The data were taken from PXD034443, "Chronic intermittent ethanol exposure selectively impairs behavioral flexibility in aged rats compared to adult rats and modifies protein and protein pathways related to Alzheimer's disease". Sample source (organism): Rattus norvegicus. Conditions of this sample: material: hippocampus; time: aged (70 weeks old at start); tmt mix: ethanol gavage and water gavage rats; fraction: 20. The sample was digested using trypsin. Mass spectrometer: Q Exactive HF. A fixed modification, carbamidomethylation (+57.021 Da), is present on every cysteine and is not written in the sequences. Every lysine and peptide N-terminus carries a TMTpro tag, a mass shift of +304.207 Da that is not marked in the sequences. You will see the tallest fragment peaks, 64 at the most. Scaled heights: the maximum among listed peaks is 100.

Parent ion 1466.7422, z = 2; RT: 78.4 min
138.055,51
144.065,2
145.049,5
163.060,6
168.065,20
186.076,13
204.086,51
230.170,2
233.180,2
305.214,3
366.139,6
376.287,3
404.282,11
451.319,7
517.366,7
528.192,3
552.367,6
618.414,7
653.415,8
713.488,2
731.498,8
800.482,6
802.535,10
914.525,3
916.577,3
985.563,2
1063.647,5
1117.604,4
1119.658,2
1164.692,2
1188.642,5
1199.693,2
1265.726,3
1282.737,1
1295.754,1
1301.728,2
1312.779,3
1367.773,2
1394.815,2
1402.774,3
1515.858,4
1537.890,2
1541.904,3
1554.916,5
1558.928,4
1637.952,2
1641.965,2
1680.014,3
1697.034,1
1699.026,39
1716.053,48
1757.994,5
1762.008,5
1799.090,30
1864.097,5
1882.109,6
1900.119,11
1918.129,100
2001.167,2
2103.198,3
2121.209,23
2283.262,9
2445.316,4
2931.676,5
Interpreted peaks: none
Matches: not identified
Precursor neutral mass: 2931.470 Da